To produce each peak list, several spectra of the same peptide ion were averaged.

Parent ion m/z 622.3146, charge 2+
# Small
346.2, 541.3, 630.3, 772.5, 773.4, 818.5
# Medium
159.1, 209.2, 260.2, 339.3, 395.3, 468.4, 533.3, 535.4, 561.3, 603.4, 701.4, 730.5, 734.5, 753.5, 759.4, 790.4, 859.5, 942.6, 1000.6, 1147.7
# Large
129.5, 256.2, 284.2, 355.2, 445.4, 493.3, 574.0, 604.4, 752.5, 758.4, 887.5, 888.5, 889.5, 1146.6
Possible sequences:
1) PWAHEHEPLK, probability 0.99
Share of listed intensity explained: 74%; Source protein: NADP-dependent malic enzyme, chloroplastic (MOD1, P16243); Location: 437-446; Organism: Zea mays; Residues whose order the peaks leave open: E5-H6, L9-K10
Fragment annotation: [(159.1, "immonium W"), (256.2, "a2"), (260.2, "y2"), (284.2, "b2"), (339.3, "y3-H2O"), (355.2, "b3"), (445.4, "y7^2"), (468.4, "y4-H2O"), (574.0, "y9^2"), (603.4, "b5-H2O"), (734.5, "y6-H2O"), (752.5, "y6"), (753.5, "y6 isotope"), (758.4, "b6"), (759.4, "b6 isotope"), (859.5, "a7"), (887.5, "b7"), (888.5, "b7 isotope"), (889.5, "y7"), (942.6, "y8-H2O"), (1146.6, "y9"), (1147.7, "y9 isotope")]

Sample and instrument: Taxon: Zea mays. Frag. method: HCD. The fragment scans are low resolution (about ±0.5 m/z).